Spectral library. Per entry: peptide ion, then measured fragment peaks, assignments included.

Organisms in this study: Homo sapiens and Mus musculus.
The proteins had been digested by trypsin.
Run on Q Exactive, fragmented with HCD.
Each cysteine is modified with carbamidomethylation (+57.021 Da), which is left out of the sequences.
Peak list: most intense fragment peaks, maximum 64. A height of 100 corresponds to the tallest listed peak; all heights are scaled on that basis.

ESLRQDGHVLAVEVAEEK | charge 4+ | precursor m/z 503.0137
- 101.07,"7" "imm. Q"
- 102.06,"23" "a1"
- 110.07,"13" "imm. H"
- 120.08,"12"
- 129.10,"30" "y1-H2O"
- 130.09,"13" "y1-NH3"
- 136.08,"38"
- 143.12,"8" "internal AV-CO"
- 147.11,"22" "y1"
- 171.11,"8" "internal AV"
- 173.13,"6" "internal SL-CO"
- 175.12,"15"
- 183.11,"13" "internal SL-H2O"
- 185.09,"8"
- 185.17,"13" "internal VL-CO"
- 187.14,"7"
- 197.13,"7"
- 200.14,"36"
- 201.09,"10" "internal AE"
- 201.12,"12" "internal SL"
- 213.16,"8" "internal VL"
- 228.13,"7"
- 229.12,"7" "internal VE"
- 233.13,"17"
- 258.14,"23" "y2-H2O"
- 260.20,"7"
- 261.12,"11"
- 276.16,"21" "y2"
- 299.06,"11"
- 387.19,"17" "y3-H2O"
- 402.25,"6"
- 405.20,"9" "y3"
- 417.25,"8"
- 422.23,"100"
- 439.22,"13"
- 448.22,"23"
- 453.21,"32" "b8-H2O^2+"
- 462.22,"55" "b8^2+"
- 476.24,"42" "y4"
- 486.88,"8"
- 493.27,"7"
- 493.77,"14"
- 497.76,"15"
- 511.76,"40" "b9^2+"
- 546.29,"16"
- 559.29,"23" "b10-H2O^2+"
- 568.30,"40" "b10^2+"
- 575.30,"23" "y5"
- 594.81,"27" "b11-H2O^2+"
- 603.82,"50" "b11^2+"
- 653.34,"6" "b12^2+"
- 659.37,"16"
- 662.40,"6"
- 663.36,"10"
- 686.33,"8" "y6-H2O"
- 704.35,"10" "y6"
- 717.87,"7" "b13^2+"
- 746.40,"57"
- 762.40,"8"
- 778.38,"32"
- 790.46,"7"
- 794.41,"11" "b15-NH3^2+"
- 843.46,"22"
- 901.46,"9"
Conf.: confident, 99%

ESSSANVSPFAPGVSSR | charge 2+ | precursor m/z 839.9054
- 101.94,"3"
- 102.06,"3" "a1"
- 110.07,"5"
- 129.10,"11"
- 130.09,"4"
- 136.08,"7"
- 147.11,"6"
- 175.12,"10" "y1"
- 186.09,"3" "internal AN"
- 186.12,"3" "internal NV-CO"
- 199.07,"6" "b2-H2O"
- 201.12,"3"
- 214.12,"5" "internal NV"
- 217.08,"5" "b2"
- 228.10,"3"
- 244.09,"5"
- 262.15,"4" "y2"
- 270.11,"4"
- 273.12,"5" "internal SAN"
- 286.10,"7" "b3-H2O"
- 301.15,"4" "internal NVS"
- 315.13,"5"
- 337.11,"7"
- 349.18,"12" "y3"
- 355.12,"11"
- 360.15,"4" "internal SSAN"
- 372.19,"4" "internal SANV"
- 373.14,"8" "b4-H2O"
- 426.16,"13"
- 444.17,"8" "b5-H2O"
- 459.22,"6"
- 462.18,"3" "b5"
- 513.19,"5"
- 523.18,"4"
- 529.23,"3"
- 541.19,"6"
- 546.25,"3"
- 558.21,"6" "b6-H2O"
- 559.20,"9" "b6-NH3"
- 576.23,"5" "b6"
- 585.30,"4" "y6-NH3"
- 602.33,"59" "y6"
- 630.27,"4"
- 640.26,"5"
- 657.28,"12" "b7-H2O"
- 658.28,"8"
- 673.37,"13" "y7"
- 675.29,"9" "b7"
- 727.29,"5"
- 744.31,"5" "b8-H2O"
- 745.29,"4"
- 820.44,"4" "y8"
- 822.39,"4"
- 831.40,"4" "parent-NH3^2+"
- 831.89,"3"
- 847.43,"10"
- 917.49,"90" "y9"
- 986.51,"4" "y10-H2O"
- 1004.52,"100" "y10"
- 1047.42,"4"
- 1103.59,"17" "y11"
- 1217.63,"18" "y12"
- 1288.67,"4" "y13"
- 1289.65,"3"
Conf.: confident, 99%

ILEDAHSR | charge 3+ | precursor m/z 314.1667
- 102.05,"7" "imm. E"
- 110.07,"20" "imm. H"
- 112.09,"3" "imm. R-NH3"
- 120.08,"7"
- 127.09,"5"
- 129.10,"92"
- 130.09,"6"
- 136.06,"8"
- 136.08,"3"
- 143.12,"3"
- 147.11,"9"
- 155.08,"4"
- 158.09,"4" "y1-NH3"
- 171.15,"4"
- 175.12,"57" "y1"
- 182.13,"10"
- 183.11,"5"
- 185.16,"9"
- 197.13,"3"
- 199.07,"4"
- 199.18,"10" "a2"
- 200.11,"20" "y3^2+"
- 201.12,"3"
- 204.13,"4"
- 209.10,"6"
- 215.14,"22"
- 226.15,"11"
- 227.10,"3"
- 235.63,"11" "y4^2+"
- 243.13,"7"
- 244.17,"4"
- 251.15,"13"
- 262.15,"23" "y2"
- 265.16,"3"
- 269.13,"3"
- 279.15,"5"
- 291.17,"6"
- 293.14,"7" "y5^2+"
- 301.19,"17"
- 303.18,"5"
- 304.16,"6"
- 319.18,"3"
- 339.65,"4"
- 348.66,"21" "y6-H2O^2+"
- 357.66,"5" "y6^2+"
- 383.20,"4"
- 384.19,"6"
- 399.21,"13" "y3"
- 401.21,"100"
- 404.25,"4"
- 407.17,"3"
- 414.20,"4" "y7^2+"
- 417.25,"9"
- 426.22,"3"
- 427.22,"5"
- 470.25,"23" "y4"
- 474.26,"5"
- 527.29,"4"
- 529.31,"15"
- 558.32,"3"
- 568.25,"3" "y5-NH3"
- 585.27,"31" "y5"
- 696.31,"3" "y6-H2O"
- 714.32,"17" "y6"
Conf.: confident, 99%

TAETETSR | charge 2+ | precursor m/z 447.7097
- 101.07,"5"
- 111.81,"5"
- 111.82,"5"
- 112.09,"6" "imm. R-NH3"
- 115.09,"4"
- 116.07,"5"
- 129.10,"33"
- 130.09,"18"
- 133.04,"5"
- 136.08,"14"
- 141.07,"6"
- 141.10,"38"
- 145.10,"20" "a2"
- 147.11,"46"
- 157.13,"6"
- 158.09,"12" "y1-NH3"
- 159.08,"6"
- 167.06,"4"
- 173.09,"19" "b2"
- 175.12,"54" "y1"
- 186.12,"9"
- 187.07,"17"
- 207.11,"6"
- 221.10,"5"
- 226.12,"5"
- 229.13,"10"
- 234.14,"4"
- 246.16,"9"
- 249.10,"8"
- 255.15,"7"
- 260.20,"7"
- 262.14,"15"
- 301.16,"10"
- 316.16,"4"
- 317.16,"7"
- 317.22,"6"
- 318.22,"17"
- 359.03,"6"
- 361.03,"26"
- 363.19,"6" "y3"
- 367.17,"6"
- 375.20,"4"
- 412.24,"4"
- 416.70,"20"
- 425.21,"5"
- 429.25,"100"
- 430.25,"32"
- 431.19,"5"
- 438.71,"4" "parent-H2O^2+"
- 439.21,"8"
- 443.24,"7"
- 507.24,"4"
- 538.26,"4"
- 593.29,"13" "y5"
- 636.28,"7"
- 643.31,"5"
- 646.32,"5"
- 652.31,"11"
- 660.30,"4"
- 704.32,"6" "y6-H2O"
- 709.33,"51"
- 721.32,"6"
- 722.33,"21" "y6"
- 793.37,"4" "y7"
Conf.: fairly confident, 90%

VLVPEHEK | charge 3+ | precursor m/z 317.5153
- 102.05,"12" "imm. E"
- 110.07,"27" "imm. H"
- 120.08,"87"
- 129.10,"52" "y1-H2O"
- 130.09,"23" "y1-NH3"
- 143.12,"7"
- 147.11,"48" "y1"
- 157.13,"6"
- 175.12,"10"
- 176.58,"5"
- 177.10,"54"
- 181.06,"7"
- 183.11,"5"
- 185.16,"100" "a2"
- 199.07,"7"
- 199.11,"5" "internal PE-CO"
- 200.14,"8"
- 201.12,"4"
- 204.14,"6"
- 205.10,"5"
- 213.16,"20" "b2"
- 217.08,"6"
- 227.07,"8"
- 227.10,"4" "internal PE"
- 228.17,"4"
- 239.11,"4" "internal EH-CO"
- 243.16,"8"
- 245.08,"6"
- 249.10,"10" "internal EH-H2O"
- 257.20,"5"
- 258.15,"8" "y2-H2O"
- 260.20,"6"
- 261.13,"4"
- 267.11,"27" "internal EH"
- 268.66,"7"
- 272.17,"19"
- 275.21,"13"
- 276.16,"7" "y2"
- 285.12,"7"
- 295.11,"5"
- 302.15,"5"
- 309.68,"5"
- 310.18,"5"
- 311.15,"9" "y5-H2O^2+"
- 320.16,"75" "y5^2+"
- 356.11,"7"
- 364.16,"17" "internal PEH"
- 365.19,"34"
- 374.27,"6"
- 396.15,"5" "internal EHE"
- 407.23,"6"
- 413.21,"35" "y3"
- 424.15,"15"
- 433.28,"5"
- 493.20,"15" "internal PEHE"
- 503.32,"5"
- 511.21,"8"
- 520.32,"16" "b5-H2O"
- 524.24,"8" "y4-H2O"
- 542.26,"16" "y4"
- 552.24,"5"
- 618.35,"5"
- 621.30,"5" "y5-H2O"
- 639.31,"65" "y5"
Conf.: confident, 99%